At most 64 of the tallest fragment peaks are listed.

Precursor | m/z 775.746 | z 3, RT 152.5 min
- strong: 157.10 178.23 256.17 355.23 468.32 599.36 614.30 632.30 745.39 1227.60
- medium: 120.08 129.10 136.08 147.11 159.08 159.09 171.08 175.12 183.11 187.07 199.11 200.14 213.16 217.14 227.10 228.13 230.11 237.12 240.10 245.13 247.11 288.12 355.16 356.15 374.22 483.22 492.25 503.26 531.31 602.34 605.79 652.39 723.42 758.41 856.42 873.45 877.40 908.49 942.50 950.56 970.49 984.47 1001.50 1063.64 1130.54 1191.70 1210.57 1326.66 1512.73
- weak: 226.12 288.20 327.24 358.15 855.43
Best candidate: (carb)-IVVLMLTGEVPEQQLEEAQR (confidence 90%)
Molecular formula: C100H169N27O34S
Share of listed intensity explained: 74%
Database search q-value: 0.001
Source protein: Collagen alpha-3(VI) chain (COL6A3, P12111)
Protein positions: 2738-2757
Taxon: Homo sapiens
Precursor neutral mass: 2324.216 Da
Residues whose order the peaks leave open: L6-T7, G8-E9, A18-Q19
Assigned peaks:
  129.10 a1
  157.10 b1
  159.08 internal TG
  175.12 y1
  187.07 internal GE
  199.11 internal PE-CO
  213.16 internal VL
  217.14 internal LM-CO
  227.10 internal PE
  245.13 internal LM
  256.17 b2
  288.12 internal TGE
  327.24 a3
  355.16 internal PEQ
  355.23 b3
  374.22 y3
  468.32 b4
  483.22 internal PEQQ
  492.25 y8-H2O^2
  503.26 y4
  599.36 b5
  605.79 y10-NH3^2
  614.30 y10^2
  632.30 y5
  745.39 y6
  855.43 y7-H2O
  856.42 y7-NH3
  873.45 y7
  984.47 y8-NH3
  1001.50 y8
  1130.54 y9
  1210.57 y10-NH3
  1227.60 y10
  1326.66 y11
  1512.73 y13

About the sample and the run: This sample is of Homo sapiens origin. Proteolytic enzyme: trypsin. For these measurements the instrument was Orbitrap Fusion Lumos and fragmentation was done by HCD.